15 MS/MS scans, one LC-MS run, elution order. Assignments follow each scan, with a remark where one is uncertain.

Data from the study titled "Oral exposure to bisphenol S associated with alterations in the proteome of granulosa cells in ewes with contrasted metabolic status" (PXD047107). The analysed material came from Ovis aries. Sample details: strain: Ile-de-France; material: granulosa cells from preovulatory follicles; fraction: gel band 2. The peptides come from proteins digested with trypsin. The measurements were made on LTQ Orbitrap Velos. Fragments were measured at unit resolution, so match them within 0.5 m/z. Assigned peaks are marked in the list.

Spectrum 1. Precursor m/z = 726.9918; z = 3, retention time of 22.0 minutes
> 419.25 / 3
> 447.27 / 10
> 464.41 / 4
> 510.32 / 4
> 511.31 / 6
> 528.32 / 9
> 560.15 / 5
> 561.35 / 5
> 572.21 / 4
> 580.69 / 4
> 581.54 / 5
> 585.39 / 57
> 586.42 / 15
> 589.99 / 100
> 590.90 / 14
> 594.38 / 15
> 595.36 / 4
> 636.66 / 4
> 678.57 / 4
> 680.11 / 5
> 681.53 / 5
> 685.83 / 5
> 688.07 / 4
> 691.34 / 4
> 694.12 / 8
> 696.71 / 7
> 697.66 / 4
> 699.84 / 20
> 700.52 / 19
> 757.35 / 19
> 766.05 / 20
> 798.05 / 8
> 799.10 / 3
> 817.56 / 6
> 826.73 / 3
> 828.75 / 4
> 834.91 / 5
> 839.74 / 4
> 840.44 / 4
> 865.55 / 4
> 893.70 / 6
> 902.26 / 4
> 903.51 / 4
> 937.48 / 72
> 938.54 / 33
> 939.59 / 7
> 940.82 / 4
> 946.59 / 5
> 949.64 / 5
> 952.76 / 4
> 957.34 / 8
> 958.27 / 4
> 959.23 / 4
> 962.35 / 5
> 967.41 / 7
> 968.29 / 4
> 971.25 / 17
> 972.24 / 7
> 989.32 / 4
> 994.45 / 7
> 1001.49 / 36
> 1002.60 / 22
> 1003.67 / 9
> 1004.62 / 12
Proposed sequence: no confident match

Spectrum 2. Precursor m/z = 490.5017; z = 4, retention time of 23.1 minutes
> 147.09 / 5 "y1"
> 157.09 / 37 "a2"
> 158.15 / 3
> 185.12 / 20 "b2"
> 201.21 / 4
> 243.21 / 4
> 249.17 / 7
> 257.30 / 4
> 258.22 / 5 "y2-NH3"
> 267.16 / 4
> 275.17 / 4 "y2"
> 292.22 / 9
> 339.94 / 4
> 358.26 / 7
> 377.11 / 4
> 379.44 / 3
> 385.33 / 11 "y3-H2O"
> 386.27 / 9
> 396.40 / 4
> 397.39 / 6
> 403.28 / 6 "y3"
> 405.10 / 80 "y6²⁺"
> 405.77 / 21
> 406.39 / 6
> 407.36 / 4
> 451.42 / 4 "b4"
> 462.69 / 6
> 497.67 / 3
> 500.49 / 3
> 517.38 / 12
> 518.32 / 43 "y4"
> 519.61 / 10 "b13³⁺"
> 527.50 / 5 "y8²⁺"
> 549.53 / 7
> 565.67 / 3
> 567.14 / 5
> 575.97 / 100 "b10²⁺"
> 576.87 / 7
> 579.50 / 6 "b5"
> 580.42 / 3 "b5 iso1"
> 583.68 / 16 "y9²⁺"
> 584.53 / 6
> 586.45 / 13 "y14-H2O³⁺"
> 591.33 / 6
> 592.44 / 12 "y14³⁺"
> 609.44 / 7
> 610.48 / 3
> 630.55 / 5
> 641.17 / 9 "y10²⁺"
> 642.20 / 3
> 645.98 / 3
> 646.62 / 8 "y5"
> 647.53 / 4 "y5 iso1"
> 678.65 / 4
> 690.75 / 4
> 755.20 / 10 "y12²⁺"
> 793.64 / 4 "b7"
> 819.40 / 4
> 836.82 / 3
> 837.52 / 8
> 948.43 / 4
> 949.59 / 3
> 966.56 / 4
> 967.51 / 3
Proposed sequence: ALEHKVDLEDYKN[+0.9840]QQK - 90%

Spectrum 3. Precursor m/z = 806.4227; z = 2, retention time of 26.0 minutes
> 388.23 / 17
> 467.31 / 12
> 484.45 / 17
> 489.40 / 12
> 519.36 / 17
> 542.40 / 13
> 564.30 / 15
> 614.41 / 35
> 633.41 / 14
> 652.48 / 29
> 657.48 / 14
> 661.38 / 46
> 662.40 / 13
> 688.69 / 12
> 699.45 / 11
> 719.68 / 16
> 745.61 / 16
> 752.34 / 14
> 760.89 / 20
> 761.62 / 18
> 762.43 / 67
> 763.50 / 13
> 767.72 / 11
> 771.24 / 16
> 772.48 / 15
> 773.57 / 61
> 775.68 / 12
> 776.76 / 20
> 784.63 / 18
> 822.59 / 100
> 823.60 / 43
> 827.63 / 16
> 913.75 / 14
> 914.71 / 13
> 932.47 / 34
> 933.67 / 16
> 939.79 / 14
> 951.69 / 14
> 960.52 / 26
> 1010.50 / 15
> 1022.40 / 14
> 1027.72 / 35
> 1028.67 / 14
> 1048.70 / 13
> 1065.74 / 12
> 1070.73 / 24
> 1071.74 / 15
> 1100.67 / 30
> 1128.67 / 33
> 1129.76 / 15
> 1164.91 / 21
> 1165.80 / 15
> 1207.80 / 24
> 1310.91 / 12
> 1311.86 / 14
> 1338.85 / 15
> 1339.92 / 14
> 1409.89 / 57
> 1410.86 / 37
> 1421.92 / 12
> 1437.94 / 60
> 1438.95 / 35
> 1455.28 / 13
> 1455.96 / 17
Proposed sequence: not identified

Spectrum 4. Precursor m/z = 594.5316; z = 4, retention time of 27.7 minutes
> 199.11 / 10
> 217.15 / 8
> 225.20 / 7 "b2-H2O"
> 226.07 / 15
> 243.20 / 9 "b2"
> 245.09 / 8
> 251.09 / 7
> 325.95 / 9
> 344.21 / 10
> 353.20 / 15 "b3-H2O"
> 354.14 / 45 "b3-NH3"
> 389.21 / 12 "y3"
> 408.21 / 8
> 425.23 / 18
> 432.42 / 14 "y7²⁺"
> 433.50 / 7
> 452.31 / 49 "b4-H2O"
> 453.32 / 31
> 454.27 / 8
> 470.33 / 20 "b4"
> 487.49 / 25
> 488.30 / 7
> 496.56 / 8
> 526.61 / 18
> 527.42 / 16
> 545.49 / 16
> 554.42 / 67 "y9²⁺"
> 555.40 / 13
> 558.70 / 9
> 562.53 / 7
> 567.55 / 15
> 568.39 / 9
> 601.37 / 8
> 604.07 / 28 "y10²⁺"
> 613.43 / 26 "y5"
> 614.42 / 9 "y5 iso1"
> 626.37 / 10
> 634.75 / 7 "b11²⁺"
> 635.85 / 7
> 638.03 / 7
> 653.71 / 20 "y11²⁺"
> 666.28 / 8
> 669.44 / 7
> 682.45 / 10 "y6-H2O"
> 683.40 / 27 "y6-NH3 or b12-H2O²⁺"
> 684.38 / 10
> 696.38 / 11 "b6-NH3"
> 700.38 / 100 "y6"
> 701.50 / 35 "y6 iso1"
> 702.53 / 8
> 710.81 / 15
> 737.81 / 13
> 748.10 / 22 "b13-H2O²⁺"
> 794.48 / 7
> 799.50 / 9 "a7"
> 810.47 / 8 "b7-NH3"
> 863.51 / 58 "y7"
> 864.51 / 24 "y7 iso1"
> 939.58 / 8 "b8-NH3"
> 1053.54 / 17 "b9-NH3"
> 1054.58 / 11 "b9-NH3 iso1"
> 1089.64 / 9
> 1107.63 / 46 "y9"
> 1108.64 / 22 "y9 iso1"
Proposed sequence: QNQVKDNENVVN[+0.9840]EYSSHLEK - 95%

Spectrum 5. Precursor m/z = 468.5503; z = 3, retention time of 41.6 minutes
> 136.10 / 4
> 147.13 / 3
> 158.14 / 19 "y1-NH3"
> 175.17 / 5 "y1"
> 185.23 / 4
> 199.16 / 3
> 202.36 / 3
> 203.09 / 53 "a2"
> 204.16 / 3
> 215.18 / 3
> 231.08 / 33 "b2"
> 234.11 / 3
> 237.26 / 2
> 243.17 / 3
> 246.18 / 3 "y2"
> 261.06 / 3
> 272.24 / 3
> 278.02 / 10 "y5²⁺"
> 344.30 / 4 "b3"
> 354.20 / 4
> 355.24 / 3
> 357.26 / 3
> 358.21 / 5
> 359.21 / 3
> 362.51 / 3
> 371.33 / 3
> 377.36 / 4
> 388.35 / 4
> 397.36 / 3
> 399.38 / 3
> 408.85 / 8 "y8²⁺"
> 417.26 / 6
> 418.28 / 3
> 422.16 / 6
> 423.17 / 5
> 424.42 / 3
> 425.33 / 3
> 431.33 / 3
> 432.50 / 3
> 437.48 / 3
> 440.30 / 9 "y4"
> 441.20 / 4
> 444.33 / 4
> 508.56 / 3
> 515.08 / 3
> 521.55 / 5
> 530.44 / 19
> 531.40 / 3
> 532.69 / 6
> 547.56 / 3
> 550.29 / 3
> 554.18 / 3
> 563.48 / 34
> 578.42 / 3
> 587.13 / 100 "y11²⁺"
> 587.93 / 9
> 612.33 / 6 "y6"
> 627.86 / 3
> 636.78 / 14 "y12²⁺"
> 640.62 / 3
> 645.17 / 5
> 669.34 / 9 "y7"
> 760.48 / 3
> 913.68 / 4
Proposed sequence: MVLEN[+0.9840]FGGDGHAR - 98%

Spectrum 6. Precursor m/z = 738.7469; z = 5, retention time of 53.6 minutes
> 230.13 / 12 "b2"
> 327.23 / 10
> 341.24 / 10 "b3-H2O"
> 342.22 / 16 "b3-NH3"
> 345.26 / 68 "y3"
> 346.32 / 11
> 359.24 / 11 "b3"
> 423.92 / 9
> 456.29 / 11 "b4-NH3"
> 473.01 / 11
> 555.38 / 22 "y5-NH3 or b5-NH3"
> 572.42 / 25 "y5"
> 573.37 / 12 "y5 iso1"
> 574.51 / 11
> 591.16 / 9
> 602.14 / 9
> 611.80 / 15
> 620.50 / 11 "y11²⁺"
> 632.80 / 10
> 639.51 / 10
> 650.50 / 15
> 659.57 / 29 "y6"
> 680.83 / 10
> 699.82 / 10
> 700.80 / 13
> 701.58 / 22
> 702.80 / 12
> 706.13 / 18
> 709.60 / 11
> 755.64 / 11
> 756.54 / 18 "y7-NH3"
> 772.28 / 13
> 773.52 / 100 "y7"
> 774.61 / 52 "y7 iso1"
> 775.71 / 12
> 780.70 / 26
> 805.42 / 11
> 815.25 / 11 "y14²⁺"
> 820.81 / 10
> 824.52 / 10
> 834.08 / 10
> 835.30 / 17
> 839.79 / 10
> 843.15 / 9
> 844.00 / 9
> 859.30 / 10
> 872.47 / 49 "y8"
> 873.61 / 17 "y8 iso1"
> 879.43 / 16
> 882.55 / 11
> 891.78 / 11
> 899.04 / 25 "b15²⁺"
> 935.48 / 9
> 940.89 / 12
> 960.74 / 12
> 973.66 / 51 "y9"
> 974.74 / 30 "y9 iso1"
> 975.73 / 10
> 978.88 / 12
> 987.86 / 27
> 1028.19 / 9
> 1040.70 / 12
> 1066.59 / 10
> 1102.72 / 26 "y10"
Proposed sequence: DNENVVNEYSSHLEKHQLYIHETVNSNIPTK, carrying a calcium ion in place of two protons (+37.947 Da) at an undetermined site - 90%

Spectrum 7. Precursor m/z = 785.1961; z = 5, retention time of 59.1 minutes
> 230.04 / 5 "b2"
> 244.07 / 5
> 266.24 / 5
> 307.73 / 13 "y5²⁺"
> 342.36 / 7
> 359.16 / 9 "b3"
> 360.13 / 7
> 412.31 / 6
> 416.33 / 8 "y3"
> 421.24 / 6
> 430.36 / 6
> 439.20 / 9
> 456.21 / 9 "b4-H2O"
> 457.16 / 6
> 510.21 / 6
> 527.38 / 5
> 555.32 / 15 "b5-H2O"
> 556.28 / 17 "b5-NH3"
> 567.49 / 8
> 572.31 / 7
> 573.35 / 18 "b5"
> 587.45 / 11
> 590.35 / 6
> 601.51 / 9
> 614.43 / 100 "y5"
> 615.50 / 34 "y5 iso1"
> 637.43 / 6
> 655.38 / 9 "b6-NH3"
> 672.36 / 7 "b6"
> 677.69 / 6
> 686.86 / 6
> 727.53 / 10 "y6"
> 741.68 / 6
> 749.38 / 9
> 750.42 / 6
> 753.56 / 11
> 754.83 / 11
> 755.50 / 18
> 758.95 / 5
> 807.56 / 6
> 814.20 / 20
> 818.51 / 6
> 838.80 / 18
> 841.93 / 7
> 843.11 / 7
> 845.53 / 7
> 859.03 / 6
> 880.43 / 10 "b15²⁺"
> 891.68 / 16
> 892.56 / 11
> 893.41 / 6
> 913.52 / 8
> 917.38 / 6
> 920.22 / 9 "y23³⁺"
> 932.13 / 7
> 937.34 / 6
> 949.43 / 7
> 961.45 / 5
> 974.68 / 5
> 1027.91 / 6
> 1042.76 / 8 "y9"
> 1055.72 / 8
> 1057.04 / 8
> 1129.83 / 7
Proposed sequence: DNEN[+0.9840]VVNEYSSHLEKHQLYIHETVNSNIPTKLR - 50% / DN[+0.9840]ENVVNEYSSHLEKHQLYIHETVNSNIPTKLR - 30% / DNENVVNEYSSHLEKHQLYIHETVNSNIPTKLR isolated at M+1 - 10%

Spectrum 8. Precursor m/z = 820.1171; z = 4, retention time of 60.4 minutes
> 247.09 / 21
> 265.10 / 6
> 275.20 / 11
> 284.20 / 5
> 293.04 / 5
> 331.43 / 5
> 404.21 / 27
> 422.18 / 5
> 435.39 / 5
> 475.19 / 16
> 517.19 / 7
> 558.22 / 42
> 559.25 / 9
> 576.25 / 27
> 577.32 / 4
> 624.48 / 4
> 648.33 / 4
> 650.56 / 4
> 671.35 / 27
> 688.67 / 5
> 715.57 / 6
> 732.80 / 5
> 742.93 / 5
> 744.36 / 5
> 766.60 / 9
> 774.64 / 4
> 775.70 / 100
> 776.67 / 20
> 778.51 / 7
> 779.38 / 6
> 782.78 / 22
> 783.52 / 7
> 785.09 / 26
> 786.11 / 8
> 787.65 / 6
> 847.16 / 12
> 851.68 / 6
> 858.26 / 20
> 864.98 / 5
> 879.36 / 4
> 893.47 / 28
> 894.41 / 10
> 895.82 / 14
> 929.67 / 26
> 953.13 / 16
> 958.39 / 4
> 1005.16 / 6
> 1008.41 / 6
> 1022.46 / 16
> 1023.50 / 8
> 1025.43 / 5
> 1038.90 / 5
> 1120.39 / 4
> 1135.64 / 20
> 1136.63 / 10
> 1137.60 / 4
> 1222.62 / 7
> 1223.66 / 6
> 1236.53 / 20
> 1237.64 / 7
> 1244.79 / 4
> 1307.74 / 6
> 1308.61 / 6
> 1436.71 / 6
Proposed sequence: unknown

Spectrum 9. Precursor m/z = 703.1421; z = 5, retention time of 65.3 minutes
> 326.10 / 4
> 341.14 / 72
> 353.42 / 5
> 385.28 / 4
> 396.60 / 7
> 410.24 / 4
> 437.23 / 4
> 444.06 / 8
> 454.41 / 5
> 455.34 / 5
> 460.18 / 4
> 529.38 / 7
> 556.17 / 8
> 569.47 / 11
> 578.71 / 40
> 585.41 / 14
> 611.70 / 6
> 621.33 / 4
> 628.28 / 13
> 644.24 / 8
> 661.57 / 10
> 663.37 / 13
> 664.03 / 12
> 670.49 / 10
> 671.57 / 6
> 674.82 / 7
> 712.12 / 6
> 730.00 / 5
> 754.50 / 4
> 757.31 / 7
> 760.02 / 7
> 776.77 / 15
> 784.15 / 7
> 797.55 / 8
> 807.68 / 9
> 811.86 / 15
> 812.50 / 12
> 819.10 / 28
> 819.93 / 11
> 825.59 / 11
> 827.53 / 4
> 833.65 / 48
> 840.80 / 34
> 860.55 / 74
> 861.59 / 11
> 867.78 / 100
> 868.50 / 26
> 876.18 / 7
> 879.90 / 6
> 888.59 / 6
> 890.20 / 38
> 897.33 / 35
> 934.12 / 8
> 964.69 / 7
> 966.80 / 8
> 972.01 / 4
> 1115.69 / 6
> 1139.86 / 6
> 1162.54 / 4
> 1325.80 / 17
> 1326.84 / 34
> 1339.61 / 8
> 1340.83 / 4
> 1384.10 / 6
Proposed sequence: no reliable match

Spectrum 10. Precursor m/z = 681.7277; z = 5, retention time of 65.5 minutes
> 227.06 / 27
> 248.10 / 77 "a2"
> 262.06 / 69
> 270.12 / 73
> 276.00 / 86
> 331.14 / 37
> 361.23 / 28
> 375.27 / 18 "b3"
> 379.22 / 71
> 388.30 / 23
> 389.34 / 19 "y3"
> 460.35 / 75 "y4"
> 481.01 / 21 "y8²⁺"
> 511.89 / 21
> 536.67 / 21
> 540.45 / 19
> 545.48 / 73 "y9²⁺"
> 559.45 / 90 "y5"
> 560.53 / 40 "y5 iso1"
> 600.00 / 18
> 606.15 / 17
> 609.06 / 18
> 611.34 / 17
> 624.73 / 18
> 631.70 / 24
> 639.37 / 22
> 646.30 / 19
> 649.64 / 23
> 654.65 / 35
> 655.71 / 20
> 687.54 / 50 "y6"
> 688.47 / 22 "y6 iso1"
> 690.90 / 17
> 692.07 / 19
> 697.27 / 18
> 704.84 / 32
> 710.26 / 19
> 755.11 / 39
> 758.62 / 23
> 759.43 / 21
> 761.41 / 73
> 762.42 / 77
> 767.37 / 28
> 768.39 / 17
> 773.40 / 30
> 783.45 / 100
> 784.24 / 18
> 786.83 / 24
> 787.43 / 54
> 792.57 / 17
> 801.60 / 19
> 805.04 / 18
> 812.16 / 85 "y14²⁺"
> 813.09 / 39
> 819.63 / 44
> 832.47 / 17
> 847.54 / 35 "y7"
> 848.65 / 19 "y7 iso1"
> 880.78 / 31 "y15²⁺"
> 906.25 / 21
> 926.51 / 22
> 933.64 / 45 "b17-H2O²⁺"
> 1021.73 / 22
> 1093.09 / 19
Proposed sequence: TC[+71.0371]VADESHAGC[+57.0215]DKSLHTLFGDELC[+57.0215]KVATLR - 70%

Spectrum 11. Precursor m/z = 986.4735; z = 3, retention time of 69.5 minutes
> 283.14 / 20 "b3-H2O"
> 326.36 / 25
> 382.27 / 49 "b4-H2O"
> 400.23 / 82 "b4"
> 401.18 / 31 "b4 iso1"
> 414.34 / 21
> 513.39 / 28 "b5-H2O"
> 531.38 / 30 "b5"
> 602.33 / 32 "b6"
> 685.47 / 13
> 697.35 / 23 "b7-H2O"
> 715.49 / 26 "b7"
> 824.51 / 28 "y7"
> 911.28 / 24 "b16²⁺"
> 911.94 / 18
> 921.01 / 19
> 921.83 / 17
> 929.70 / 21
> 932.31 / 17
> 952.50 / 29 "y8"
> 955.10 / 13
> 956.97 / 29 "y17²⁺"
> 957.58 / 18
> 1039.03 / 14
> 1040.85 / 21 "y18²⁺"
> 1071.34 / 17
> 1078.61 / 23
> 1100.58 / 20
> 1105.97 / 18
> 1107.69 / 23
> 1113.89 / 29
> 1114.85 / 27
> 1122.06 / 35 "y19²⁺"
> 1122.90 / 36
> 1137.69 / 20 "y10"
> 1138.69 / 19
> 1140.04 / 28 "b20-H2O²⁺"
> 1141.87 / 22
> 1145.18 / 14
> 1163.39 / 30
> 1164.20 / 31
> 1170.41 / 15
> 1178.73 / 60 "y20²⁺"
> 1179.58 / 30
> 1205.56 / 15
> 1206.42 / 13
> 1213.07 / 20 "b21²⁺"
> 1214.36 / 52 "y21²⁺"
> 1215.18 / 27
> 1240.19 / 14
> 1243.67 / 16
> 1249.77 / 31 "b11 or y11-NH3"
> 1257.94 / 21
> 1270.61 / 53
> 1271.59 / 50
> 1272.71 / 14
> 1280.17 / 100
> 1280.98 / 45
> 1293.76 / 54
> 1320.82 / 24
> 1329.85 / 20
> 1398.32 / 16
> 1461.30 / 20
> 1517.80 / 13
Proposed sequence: GDKVMAIYEGFTVQNEANKYQLSVSK plus a calcium ion in place of two protons (+37.947 Da), site not determined - 40%

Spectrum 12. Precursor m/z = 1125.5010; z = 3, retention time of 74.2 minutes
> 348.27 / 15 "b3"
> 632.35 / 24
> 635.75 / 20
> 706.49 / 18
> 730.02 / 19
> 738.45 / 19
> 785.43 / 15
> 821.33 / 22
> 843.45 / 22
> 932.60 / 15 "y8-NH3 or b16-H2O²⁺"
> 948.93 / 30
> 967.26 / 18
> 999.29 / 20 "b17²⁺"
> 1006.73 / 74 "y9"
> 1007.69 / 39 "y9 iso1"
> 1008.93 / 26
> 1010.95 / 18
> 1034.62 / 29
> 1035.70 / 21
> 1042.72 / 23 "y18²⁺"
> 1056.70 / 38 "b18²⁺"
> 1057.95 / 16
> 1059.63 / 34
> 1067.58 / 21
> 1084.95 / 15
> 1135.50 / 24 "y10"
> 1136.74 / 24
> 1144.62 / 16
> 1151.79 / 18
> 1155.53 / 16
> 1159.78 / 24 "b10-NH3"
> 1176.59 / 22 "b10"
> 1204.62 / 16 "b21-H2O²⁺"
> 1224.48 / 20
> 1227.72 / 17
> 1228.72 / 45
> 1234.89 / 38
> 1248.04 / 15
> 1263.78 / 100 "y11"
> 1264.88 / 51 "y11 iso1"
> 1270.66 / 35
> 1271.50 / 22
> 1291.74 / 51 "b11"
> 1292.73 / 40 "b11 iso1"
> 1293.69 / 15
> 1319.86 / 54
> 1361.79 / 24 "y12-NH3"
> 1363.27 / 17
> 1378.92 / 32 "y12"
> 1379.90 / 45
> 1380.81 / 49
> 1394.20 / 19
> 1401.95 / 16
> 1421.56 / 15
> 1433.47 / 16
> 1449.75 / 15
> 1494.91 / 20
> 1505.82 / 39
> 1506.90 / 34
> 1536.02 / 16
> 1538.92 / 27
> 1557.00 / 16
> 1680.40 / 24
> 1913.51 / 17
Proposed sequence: TVM[+15.9949]ENFVAFVDKC[+57.0215]C[+57.0215]AADDKEGC[+57.0215]FVLEGPK with a sodium ion in place of a proton (+21.982 Da) (unlocalised) - 40%

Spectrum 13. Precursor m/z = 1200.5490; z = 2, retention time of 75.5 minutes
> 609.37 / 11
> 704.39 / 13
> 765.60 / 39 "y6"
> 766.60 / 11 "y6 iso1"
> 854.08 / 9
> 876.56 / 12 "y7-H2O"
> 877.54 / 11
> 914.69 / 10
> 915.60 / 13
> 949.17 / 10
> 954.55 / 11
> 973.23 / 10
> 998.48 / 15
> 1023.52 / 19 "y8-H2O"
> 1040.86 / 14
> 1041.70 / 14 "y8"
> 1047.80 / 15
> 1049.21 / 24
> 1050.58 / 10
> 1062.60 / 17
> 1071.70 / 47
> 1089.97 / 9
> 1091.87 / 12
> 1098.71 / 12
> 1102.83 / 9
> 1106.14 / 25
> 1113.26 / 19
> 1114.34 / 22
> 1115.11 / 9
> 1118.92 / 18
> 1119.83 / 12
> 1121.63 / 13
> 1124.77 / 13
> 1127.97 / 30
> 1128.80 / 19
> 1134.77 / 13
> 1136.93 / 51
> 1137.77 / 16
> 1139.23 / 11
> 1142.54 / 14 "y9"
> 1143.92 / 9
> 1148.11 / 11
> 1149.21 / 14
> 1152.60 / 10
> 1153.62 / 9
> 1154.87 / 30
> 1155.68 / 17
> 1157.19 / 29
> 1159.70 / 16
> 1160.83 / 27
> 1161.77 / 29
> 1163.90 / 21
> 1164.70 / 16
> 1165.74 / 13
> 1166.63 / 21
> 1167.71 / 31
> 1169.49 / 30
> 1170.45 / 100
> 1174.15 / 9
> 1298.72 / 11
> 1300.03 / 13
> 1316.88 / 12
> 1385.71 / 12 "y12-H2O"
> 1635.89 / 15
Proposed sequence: NNVESVSQTSSSTFEYITQLK with a calcium ion in place of two protons (+37.947 Da); the site is not settled - 40%

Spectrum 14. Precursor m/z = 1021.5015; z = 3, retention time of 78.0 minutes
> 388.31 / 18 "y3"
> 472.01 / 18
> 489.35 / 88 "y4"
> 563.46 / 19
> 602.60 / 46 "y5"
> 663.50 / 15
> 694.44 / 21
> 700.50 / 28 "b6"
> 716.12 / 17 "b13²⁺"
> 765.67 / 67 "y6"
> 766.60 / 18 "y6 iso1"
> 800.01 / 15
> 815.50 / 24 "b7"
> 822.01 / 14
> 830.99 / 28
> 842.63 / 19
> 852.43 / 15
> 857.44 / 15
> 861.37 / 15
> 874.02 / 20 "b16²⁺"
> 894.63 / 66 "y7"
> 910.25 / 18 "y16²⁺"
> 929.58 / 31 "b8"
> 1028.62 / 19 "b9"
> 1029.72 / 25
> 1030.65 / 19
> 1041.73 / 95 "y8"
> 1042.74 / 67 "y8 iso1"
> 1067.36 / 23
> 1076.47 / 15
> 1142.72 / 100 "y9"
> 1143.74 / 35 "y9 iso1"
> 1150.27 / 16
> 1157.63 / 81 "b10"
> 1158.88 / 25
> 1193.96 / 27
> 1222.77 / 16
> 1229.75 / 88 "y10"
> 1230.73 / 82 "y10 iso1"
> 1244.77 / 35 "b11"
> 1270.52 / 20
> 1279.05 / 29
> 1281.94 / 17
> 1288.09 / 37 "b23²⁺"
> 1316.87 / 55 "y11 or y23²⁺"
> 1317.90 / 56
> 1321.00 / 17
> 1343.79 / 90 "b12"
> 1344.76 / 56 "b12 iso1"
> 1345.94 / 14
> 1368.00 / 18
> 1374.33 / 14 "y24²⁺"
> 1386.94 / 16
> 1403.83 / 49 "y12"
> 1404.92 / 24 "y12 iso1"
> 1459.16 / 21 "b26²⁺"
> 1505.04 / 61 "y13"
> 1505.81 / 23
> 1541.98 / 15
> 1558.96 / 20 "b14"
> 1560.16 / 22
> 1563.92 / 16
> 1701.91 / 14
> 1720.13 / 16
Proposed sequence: SVEDLRN[+0.9840]NVESVSQTSSSTFEYITQLK - 55% / SVEDLRNN[+0.9840]VESVSQTSSSTFEYITQLK - 40%

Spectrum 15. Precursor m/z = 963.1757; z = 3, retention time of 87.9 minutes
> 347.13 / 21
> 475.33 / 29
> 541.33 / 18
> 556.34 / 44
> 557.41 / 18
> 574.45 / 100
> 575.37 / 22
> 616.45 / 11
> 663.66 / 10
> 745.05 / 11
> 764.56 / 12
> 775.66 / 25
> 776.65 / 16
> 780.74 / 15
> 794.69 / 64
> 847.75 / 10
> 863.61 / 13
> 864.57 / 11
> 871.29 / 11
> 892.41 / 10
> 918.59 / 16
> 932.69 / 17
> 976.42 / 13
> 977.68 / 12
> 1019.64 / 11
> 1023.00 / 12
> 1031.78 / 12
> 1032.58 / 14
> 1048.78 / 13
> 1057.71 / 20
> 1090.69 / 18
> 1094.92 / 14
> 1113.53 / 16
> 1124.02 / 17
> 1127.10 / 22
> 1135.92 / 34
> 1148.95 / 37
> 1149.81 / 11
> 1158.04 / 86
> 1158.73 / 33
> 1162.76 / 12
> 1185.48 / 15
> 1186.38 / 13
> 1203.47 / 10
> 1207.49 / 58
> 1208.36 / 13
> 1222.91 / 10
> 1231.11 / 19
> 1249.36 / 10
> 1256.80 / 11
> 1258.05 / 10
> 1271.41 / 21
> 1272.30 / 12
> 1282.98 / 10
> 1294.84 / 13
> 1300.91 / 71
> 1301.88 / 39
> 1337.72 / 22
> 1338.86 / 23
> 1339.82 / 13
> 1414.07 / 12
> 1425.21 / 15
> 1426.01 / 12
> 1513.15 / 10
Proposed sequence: unassigned